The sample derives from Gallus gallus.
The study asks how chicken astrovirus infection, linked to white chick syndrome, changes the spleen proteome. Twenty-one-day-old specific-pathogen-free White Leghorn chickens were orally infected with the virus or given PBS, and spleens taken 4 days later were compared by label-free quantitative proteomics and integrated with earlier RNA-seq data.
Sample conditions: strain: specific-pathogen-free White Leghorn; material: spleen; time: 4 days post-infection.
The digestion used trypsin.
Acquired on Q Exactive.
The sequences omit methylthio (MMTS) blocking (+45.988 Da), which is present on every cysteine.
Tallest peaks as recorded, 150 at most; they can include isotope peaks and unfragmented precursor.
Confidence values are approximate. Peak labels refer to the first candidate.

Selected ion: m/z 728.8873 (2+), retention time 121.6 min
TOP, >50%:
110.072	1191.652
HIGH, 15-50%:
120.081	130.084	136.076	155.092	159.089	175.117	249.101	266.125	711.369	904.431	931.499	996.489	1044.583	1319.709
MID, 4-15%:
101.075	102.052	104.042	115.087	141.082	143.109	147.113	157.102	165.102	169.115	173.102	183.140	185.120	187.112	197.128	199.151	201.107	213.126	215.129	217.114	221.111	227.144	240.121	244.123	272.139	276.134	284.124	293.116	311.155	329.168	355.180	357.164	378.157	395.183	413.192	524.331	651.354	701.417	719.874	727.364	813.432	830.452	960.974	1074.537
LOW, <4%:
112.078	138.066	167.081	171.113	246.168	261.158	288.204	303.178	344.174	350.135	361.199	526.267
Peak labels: y1 at 175.117, y2 at 361.199, y6 at 830.452, y7 at 931.499, y8 at 1044.583, y9 at 1191.652, y10 at 1319.709, b2 at 266.125, b3 at 413.192, y2-NH3 at 344.174, y6-NH3 at 813.432, y10-H2O(2+) at 651.354, b2-NH3 at 249.101, b3-H2O at 395.183, internal FL at 261.158, internal QF at 276.134, Imm-H at 110.072, Imm-F at 120.081, Imm-W at 159.089
Proposed peptide: HQFLTEVLQWR
Probability: 99%
Molecular formula: C68H101N19O17; Source protein: Disco interacting B (DIP2B, A0A3Q2U035); Protein positions: 984-994; Organism: Gallus gallus; Measured neutral mass: 1455.760 Da